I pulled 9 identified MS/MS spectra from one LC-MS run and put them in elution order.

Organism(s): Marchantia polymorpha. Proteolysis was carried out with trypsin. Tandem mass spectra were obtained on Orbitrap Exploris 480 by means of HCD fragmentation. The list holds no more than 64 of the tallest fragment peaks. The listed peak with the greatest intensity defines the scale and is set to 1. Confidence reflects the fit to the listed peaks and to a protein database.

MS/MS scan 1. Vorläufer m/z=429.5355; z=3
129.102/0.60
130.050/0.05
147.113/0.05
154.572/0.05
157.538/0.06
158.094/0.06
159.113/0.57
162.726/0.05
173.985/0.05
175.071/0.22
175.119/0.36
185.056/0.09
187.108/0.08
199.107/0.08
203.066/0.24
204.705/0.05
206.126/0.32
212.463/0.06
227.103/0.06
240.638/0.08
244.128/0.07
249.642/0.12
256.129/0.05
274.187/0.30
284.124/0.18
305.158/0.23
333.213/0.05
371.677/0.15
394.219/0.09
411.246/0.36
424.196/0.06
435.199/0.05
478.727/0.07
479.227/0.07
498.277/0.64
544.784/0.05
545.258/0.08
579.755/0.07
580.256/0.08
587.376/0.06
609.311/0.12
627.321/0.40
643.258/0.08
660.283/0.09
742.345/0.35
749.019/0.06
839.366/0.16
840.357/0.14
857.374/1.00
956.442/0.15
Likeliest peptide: KDSVDDESHVR
P(correct): 99%
Ion assignments:
* 158.094 = y1-NH3
* 159.113 = int SV-CO
* 175.071 = int DS-CO
* 175.119 = y1
* 185.056 = int DS-H2O
* 187.108 = int SV
* 203.066 = int DS
* 206.126 = y3^2
* 227.103 = b2-NH3
* 240.638 = y4-H2O^2
* 244.128 = b2
* 249.642 = y4^2
* 274.187 = y2
* 305.158 = y5-H2O^2
* 371.677 = y6^2
* 394.219 = y3-NH3
* 411.246 = y3
* 478.727 = y8^2
* 479.227 = y8^2 13C
* 498.277 = y4
* 545.258 = b5
* 579.755 = y10^2
* 580.256 = y10^2 13C
* 609.311 = y5-H2O
* 627.321 = y5
* 643.258 = b6-NH3
* 660.283 = b6
* 742.345 = y6
* 839.366 = y7-H2O
* 857.374 = y7
* 956.442 = y8

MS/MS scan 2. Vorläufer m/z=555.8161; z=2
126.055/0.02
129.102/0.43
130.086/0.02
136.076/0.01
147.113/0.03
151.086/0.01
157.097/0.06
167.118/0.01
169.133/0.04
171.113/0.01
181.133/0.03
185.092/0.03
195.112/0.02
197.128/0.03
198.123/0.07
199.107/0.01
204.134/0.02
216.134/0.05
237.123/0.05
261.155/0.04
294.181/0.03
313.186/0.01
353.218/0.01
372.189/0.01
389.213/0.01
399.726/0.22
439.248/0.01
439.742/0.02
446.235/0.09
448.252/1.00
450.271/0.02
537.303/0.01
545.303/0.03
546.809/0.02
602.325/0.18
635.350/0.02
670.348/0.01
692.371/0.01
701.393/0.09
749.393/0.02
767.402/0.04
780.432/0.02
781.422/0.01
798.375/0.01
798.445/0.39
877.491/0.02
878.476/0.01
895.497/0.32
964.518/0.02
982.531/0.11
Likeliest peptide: KSPPVGVGQGGK
P(correct): 99%
Ion assignments:
* 129.102 = y1-H2O
* 130.086 = y1-NH3
* 147.113 = y1
* 157.097 = int VG
* 167.118 = int PP-CO
* 169.133 = int PV-CO
* 185.092 = int SP
* 195.112 = int PP
* 197.128 = int PV
* 198.123 = b2-H2O
* 199.107 = b2-NH3
* 204.134 = y2
* 216.134 = b2
* 261.155 = y3
* 294.181 = int PPV
* 313.186 = b3
* 353.218 = int PVGV
* 372.189 = y4-NH3
* 389.213 = y4
* 399.726 = y9^2
* 439.742 = y10-NH3^2
* 446.235 = y5
* 448.252 = y10^2
* 450.271 = int PPVGV
* 545.303 = y6
* 546.809 = p-H2O^2
* 602.325 = y7
* 701.393 = y8
* 781.422 = y9-NH3
* 798.445 = y9
* 878.476 = y10-NH3
* 895.497 = y10
* 964.518 = b11
* 982.531 = y11

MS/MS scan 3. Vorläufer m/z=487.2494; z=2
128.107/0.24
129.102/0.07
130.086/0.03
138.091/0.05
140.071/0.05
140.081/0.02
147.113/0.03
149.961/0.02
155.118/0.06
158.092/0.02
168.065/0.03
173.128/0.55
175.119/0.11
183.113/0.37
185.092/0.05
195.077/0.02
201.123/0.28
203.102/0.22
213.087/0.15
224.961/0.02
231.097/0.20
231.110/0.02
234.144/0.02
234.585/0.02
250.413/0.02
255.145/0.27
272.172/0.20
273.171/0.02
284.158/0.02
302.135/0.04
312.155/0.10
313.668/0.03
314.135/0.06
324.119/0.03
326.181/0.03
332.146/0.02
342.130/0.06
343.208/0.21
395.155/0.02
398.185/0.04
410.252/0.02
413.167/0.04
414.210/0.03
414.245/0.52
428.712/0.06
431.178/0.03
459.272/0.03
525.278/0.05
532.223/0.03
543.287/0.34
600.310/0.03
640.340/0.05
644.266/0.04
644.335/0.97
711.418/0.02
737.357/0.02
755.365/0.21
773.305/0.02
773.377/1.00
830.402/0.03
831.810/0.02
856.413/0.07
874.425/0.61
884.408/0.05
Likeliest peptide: VTETEAAPR
P(correct): 99%
Ion assignments:
* 158.092 = y1-NH3
* 173.128 = a2
* 175.119 = y1
* 183.113 = b2-H2O
* 201.123 = b2
* 203.102 = int TE-CO
* 213.087 = int TE-H2O
* 231.097 = int TE
* 255.145 = y2-NH3
* 272.172 = y2
* 302.135 = int TEA
* 312.155 = b3-H2O
* 313.668 = y6-H2O^2
* 314.135 = int TET-H2O
* 326.181 = y3-NH3
* 332.146 = int TET
* 343.208 = y3
* 414.245 = y4
* 428.712 = y8-H2O^2
* 431.178 = int ETEA
* 525.278 = y5-H2O
* 543.287 = y5
* 644.335 = y6
* 755.365 = y7-H2O
* 773.377 = y7
* 856.413 = y8-H2O
* 874.425 = y8

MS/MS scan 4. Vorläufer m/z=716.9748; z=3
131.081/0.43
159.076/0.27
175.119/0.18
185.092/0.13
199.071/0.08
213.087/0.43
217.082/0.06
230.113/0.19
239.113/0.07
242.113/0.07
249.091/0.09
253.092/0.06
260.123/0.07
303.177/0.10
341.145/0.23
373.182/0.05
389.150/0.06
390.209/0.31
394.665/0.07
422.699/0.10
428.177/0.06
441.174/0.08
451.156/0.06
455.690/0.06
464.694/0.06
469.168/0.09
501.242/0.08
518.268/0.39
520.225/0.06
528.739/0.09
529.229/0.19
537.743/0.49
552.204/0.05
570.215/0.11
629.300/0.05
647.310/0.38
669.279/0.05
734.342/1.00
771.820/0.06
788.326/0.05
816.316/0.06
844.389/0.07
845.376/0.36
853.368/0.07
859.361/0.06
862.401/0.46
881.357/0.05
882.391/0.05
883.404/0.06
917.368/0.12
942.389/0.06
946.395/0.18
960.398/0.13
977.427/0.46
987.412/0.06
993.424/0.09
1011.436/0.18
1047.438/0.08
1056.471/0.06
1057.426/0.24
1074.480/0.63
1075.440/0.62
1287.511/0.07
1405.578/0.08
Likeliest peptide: SATM[+15.9949]VTHDSEPDQSEQSQR
P(correct): 99%
Ion assignments:
* 131.081 = a2
* 159.076 = b2
* 175.119 = y1
* 185.092 = int PD-CO
* 199.071 = int SE-H2O
* 213.087 = int PD
* 217.082 = int SE
* 239.113 = int TH
* 242.113 = b3-H2O
* 249.091 = int TM[+15.9949]
* 253.092 = int HD
* 260.123 = b3
* 303.177 = y2
* 341.145 = int PDQ
* 373.182 = y3-NH3
* 389.150 = b4-H2O
* 390.209 = y3
* 422.699 = y7-H2O^2
* 428.177 = int PDQS
* 441.174 = int THDS
* 464.694 = b9-H2O^2
* 469.168 = int HDSE
* 501.242 = y4-NH3
* 518.268 = y4
* 528.739 = y9-H2O^2
* 529.229 = y9-NH3^2
* 537.743 = y9^2
* 629.300 = y5-H2O
* 647.310 = y5
* 734.342 = y6
* 771.820 = y13^2
* 844.389 = y7-H2O
* 845.376 = y7-NH3
* 859.361 = b8
* 862.401 = y7
* 882.391 = b9-CH4SO
* 946.395 = b9
* 960.398 = y8-NH3
* 977.427 = y8
* 987.412 = y17-NH3^2
* 1011.436 = b10-CH4SO
* 1047.438 = a10
* 1056.471 = y9-H2O
* 1057.426 = b10-H2O
* 1074.480 = y9
* 1075.440 = b10
* 1287.511 = b12
* 1405.578 = y12

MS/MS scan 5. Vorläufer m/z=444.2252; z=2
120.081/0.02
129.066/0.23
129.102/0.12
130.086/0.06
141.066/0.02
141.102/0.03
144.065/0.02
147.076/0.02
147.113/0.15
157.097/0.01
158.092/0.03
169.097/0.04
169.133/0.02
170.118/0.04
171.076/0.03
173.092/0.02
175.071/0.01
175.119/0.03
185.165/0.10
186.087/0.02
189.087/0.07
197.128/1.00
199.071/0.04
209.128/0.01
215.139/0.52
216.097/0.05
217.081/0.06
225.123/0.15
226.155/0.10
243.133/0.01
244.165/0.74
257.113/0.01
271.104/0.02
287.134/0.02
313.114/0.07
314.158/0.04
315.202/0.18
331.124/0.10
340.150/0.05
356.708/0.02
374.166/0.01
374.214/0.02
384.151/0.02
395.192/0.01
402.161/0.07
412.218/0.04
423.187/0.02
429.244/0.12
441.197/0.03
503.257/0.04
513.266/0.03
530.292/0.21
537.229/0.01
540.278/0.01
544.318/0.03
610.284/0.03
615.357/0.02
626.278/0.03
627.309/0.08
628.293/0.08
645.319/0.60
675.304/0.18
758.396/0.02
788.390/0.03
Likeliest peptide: EIDTNAPK
P(correct): 99%
Ion assignments:
* 129.102 = y1-H2O
* 130.086 = y1-NH3
* 141.102 = int AP-CO
* 147.113 = y1
* 158.092 = int NA-CO
* 169.097 = int AP
* 186.087 = int NA
* 189.087 = int DT-CO
* 199.071 = int DT-H2O
* 215.139 = a2
* 216.097 = int TN
* 217.081 = int DT
* 225.123 = b2-H2O
* 226.155 = y2-H2O
* 243.133 = b2
* 244.165 = y2
* 287.134 = int TNA
* 313.114 = int DTN-H2O
* 314.158 = y6-H2O^2
* 315.202 = y3
* 331.124 = int DTN
* 340.150 = b3-H2O
* 402.161 = int DTNA
* 412.218 = y4-NH3
* 429.244 = y4
* 441.197 = b4-H2O
* 513.266 = y5-NH3
* 530.292 = y5
* 626.278 = b6-H2O
* 627.309 = y6-H2O
* 628.293 = y6-NH3
* 645.319 = y6
* 758.396 = y7

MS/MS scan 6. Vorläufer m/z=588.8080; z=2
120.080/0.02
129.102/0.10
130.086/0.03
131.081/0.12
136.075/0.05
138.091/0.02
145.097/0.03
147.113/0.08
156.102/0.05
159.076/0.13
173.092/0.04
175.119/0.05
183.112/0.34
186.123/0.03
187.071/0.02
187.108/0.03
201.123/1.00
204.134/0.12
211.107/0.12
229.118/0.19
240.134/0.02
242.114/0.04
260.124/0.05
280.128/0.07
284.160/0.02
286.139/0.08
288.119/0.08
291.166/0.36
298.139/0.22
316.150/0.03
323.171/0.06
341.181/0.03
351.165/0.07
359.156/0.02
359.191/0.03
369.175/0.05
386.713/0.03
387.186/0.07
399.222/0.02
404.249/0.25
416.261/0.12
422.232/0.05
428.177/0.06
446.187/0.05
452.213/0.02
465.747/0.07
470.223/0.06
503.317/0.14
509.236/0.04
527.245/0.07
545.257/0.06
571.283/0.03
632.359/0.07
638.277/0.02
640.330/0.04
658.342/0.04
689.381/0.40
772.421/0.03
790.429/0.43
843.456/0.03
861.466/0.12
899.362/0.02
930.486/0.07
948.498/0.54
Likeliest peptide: EVSATGEVLSGK
P(correct): 99%
Ion assignments:
* 129.102 = y1-H2O
* 130.086 = y1-NH3
* 131.081 = int SA-CO
* 145.097 = int AT-CO
* 147.113 = y1
* 159.076 = int SA
* 173.092 = int AT
* 186.123 = y2-H2O
* 187.071 = int GE
* 187.108 = y2-NH3
* 201.123 = a2
* 204.134 = y2
* 211.107 = b2-H2O
* 229.118 = b2
* 242.114 = int SAT-H2O
* 260.124 = int SAT
* 286.139 = int GEV
* 288.119 = int TGE
* 291.166 = y3
* 298.139 = b3-H2O
* 316.150 = b3
* 359.156 = int ATGE
* 359.191 = a4
* 369.175 = b4-H2O
* 386.713 = y8-H2O^2
* 387.186 = b4
* 399.222 = int GEVL
* 404.249 = y4
* 422.232 = y9-H2O^2
* 465.747 = y10-H2O^2
* 470.223 = b5-H2O
* 503.317 = y5
* 527.245 = b6-H2O
* 545.257 = b6
* 632.359 = y6
* 689.381 = y7
* 772.421 = y8-H2O
* 790.429 = y8
* 843.456 = y9-H2O
* 861.466 = y9
* 930.486 = y10-H2O
* 948.498 = y10

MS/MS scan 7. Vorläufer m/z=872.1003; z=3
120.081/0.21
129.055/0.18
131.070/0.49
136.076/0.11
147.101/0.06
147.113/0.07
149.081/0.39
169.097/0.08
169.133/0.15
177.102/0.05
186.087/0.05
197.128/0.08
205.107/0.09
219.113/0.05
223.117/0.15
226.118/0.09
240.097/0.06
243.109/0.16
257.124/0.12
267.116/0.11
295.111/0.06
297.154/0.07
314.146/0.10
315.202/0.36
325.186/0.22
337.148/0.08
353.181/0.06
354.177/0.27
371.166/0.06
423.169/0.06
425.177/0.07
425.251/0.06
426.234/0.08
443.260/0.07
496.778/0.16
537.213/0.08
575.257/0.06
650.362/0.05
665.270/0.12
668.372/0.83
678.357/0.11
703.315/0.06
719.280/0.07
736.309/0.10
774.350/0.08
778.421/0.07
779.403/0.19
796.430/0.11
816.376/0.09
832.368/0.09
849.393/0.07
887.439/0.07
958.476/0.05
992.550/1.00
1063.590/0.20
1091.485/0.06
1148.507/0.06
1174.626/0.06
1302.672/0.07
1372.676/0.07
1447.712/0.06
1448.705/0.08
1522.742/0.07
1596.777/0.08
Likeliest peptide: YMQNQALGGQGFQQAPVQPQQPAK
P(correct): 99%
Ion assignments:
* 120.081 = Imm-F
* 136.076 = Imm-Y
* 147.113 = y1
* 169.097 = int AP
* 169.133 = int PV-CO
* 186.087 = int GQ
* 197.128 = int PV
* 226.118 = int QP
* 243.109 = int QN
* 257.124 = int QQ
* 267.116 = a2
* 295.111 = b2
* 297.154 = int QAP
* 314.146 = int NQA
* 315.202 = y3
* 325.186 = int PVQ
* 354.177 = int QPQ
* 371.166 = int QNQ
* 423.169 = b3
* 425.251 = y4-H2O
* 426.234 = y4-NH3
* 443.260 = y4
* 496.778 = y9^2
* 537.213 = b4
* 665.270 = b5
* 668.372 = y6
* 678.357 = int PVQPQQ
* 719.280 = b6-NH3
* 736.309 = b6
* 779.403 = y7-NH3
* 796.430 = y7
* 832.368 = b7-NH3
* 849.393 = b7
* 992.550 = y9
* 1063.590 = y10
* 1091.485 = b10
* 1148.507 = b11
* 1174.626 = y11-NH3
* 1302.672 = y12-NH3

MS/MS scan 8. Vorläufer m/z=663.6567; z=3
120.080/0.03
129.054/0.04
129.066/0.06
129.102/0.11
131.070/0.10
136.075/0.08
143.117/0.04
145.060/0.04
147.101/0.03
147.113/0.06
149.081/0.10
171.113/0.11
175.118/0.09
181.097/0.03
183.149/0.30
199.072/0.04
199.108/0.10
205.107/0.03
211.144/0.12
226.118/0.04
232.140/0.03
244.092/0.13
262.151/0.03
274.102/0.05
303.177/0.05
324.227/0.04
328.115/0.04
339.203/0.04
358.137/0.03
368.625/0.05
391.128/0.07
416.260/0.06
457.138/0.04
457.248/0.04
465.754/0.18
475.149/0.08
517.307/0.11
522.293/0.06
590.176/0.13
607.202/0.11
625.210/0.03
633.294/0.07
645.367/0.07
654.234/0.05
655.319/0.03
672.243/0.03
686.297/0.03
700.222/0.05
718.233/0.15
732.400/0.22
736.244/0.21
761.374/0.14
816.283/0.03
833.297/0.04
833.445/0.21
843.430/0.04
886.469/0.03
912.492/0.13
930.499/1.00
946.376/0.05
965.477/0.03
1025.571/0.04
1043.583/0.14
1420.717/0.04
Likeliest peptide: ESEM[+15.9949]DQPILPTSQTIAGR
P(correct): 99%
Ion assignments:
* 129.066 = int AG
* 171.113 = int PT-CO
* 175.118 = y1
* 181.097 = int PT-H2O
* 183.149 = int PI-CO
* 199.072 = b2-H2O
* 199.108 = int PT
* 211.144 = int PI
* 226.118 = int QP
* 232.140 = y2
* 244.092 = int DQ
* 303.177 = y3
* 324.227 = int PIL
* 328.115 = b3-H2O
* 339.203 = int QPI
* 391.128 = int M[+15.9949]DQ
* 416.260 = y4
* 465.754 = y9^2
* 475.149 = b4-H2O
* 517.307 = y5
* 522.293 = y10^2
* 590.176 = b5-H2O
* 645.367 = y6
* 672.243 = b6-CH4SO
* 718.233 = b6-H2O
* 732.400 = y7
* 736.244 = b6
* 833.297 = b7
* 833.445 = y8
* 912.492 = y9-H2O
* 930.499 = y9
* 946.376 = b8
* 1025.571 = y10-H2O
* 1043.583 = y10

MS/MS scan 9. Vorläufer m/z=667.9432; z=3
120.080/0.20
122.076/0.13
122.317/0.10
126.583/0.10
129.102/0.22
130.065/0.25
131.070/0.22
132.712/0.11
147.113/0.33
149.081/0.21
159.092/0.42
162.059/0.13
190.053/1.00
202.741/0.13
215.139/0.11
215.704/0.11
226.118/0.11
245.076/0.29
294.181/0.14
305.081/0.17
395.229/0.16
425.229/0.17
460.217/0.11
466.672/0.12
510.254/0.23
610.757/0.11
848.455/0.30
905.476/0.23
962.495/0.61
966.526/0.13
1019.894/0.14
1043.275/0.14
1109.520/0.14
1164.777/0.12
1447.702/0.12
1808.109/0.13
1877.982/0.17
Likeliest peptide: [+42.0106]-M[+15.9949]DEGDTWM[+15.9949]GGPQLDTFK
P(correct): 99%
Ion assignments:
* 120.080 = Imm-F
* 129.102 = y1-H2O
* 147.113 = y1
* 159.092 = Imm-W
* 162.059 = a1
* 190.053 = b1
* 226.118 = int PQ
* 245.076 = int DE
* 294.181 = y2
* 305.081 = b2
* 395.229 = y3
* 510.254 = y4
* 848.455 = y7
* 905.476 = y8
* 962.495 = y9
* 1109.520 = y10